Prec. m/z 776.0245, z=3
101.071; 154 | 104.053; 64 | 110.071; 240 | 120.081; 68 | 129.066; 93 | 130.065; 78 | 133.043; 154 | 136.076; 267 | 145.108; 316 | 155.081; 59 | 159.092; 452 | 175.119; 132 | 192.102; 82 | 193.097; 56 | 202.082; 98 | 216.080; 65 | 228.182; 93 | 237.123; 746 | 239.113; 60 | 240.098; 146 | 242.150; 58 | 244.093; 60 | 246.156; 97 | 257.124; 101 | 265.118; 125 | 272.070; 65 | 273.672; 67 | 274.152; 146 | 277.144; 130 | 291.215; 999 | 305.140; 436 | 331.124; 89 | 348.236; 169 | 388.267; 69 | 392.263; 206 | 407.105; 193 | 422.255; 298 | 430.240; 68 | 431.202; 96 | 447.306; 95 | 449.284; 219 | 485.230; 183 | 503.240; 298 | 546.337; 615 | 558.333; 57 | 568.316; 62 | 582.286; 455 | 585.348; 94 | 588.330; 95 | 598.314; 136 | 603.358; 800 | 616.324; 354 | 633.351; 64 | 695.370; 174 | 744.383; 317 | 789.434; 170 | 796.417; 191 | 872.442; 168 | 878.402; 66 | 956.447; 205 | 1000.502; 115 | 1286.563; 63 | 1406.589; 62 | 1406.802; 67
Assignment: [iTRAQ4plex]-C[Carbamidomethyl]PTLQQQC[Carbamidomethyl]MDMWGPGTK[iTRAQ4plex] (near certain)
PTMs: an iTRAQ 4-plex tag on the N-terminus, carbamidomethylation on C1, carbamidomethylation on C8 and an iTRAQ 4-plex tag on K17
Chemical formula: C92[13C]6H156N26[15N]2O29S4
Calculated mass: 2325.0618 Da
Error: -4.3 ppm
Matched intensity: 58%
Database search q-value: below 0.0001
Protein: Disintegrin and metalloproteinase domain-containing protein 28 (Adam28, Q9JLN6)
Residues: 512-528
Taxon: Mus musculus
Observed mass: 2325.052 Da
Residues the ladder does not order: P2-T3, C8-D10
Identified fragments:
291.215	y1
392.263	y2
449.284	y3
546.337	y4
273.672	y4^2
603.358	y5
789.434	y6
305.140	b1
503.240	b3
616.324	b4
744.383	b5
872.442	b6
1000.502	b7
1406.589	b10
585.348	y5-H2O
485.230	b3-H2O
598.314	b4-H2O
277.144	a1
588.330	a4
155.081	int(GP)
242.150	int(LQ)
257.124	int(QQ)
407.105	int(C[Carbamidomethyl]MD)
101.071	imm Q
104.053	imm M
133.043	imm C(cam)
159.092	imm W
145.108	whole tag

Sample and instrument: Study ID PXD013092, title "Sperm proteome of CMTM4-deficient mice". Sample from Mus musculus. Sample details: material: sperm; itraq mix: Cmtm4 knockout and wild type. Enzyme: trypsin. Instrument of acquisition: Q Exactive.